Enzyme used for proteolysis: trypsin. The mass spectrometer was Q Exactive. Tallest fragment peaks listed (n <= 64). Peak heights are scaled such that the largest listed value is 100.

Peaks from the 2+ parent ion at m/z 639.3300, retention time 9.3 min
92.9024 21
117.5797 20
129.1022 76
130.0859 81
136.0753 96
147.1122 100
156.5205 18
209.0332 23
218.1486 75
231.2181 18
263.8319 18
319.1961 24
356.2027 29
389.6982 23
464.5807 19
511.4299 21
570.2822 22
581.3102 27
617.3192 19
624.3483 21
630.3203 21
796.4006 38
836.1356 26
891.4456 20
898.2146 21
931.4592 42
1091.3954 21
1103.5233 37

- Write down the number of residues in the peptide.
  A total of 12 residues.

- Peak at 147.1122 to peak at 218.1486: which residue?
  The gap equals 71.0364 and corresponds to alanine (A), which has a residue mass of 71.0371.

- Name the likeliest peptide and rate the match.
  RAQPQAGSYTAK [99%]

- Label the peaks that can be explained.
  - y1-H2O, 129.1022
- y1-NH3, 130.0859
- imm(Y), 136.0753
- y1, 147.1122
- y2, 218.1486
- y3, 319.1961
- b3, 356.2027
- b8-H2O^2+, 389.6982
- b5, 581.3102
- precursor-H2O^2+, 630.3203
- b8, 796.4006

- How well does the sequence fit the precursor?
  theoretical_mz=639.3335; error=-5.4 ppm.

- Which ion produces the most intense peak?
  m/z: 147.1122 | Ion: y1 | Description: the last residue (K), charge 1+

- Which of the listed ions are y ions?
  y1, y2 and y3.

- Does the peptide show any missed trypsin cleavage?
  n = 1; after R1.